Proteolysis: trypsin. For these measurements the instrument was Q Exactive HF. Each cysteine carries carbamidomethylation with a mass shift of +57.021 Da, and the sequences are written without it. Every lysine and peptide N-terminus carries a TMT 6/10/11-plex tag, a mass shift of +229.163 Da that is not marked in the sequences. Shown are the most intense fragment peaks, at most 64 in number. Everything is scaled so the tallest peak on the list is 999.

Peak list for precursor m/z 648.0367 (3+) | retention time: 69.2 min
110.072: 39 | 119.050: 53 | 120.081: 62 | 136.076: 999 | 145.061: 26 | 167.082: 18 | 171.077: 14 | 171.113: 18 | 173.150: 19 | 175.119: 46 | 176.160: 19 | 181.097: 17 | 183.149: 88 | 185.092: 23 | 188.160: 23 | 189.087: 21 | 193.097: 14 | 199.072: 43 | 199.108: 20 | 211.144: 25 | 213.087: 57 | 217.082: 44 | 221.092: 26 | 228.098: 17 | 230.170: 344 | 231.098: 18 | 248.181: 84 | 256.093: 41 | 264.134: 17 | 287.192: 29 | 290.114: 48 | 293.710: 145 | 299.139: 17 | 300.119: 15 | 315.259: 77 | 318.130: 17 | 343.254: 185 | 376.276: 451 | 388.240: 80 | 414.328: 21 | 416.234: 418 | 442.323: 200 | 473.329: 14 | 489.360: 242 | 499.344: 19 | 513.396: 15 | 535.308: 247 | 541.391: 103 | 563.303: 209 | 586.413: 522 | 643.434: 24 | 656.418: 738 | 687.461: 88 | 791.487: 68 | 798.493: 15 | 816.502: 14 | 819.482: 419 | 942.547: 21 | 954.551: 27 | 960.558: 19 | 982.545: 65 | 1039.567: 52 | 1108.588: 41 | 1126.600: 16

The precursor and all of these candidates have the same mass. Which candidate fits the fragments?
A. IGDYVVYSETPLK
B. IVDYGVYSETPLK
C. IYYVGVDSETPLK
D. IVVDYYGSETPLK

Answer: D
Looking at matched b and y ions, we get 9 for A, 10 for B, 9 for C and 15 for D.

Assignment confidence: 99%
Peak assignments: 136.076 = immonium Y, 145.061 = int. GS, 171.113 = int. TP-28, 181.097 = int. TP-18, 183.149 = int. PL-28, 189.087 = int. SE-28, 193.097 = int. YG-28, 199.072 = int. SE-18, 199.108 = int. TP, 211.144 = int. PL, 213.087 = int. ET-18, 217.082 = int. SE, 221.092 = int. YG, 230.170 = cleaved tag, 231.098 = int. ET, 293.710 = y3(2+), 300.119 = int. SET-18, 315.259 = a1, 318.130 = int. SET, 343.254 = b1, 376.276 = y1, 414.328 = a2, 442.323 = b2, 489.360 = y2, 513.396 = a3, 541.391 = b3, 586.413 = y3, 656.418 = b4, 687.461 = y4, 791.487 = a5, 798.493 = y5-18, 816.502 = y5, 819.482 = b5, 942.547 = y7-18, 954.551 = a6, 960.558 = y7, 982.545 = b6, 1039.567 = b7, 1108.588 = b8-18, 1126.600 = b8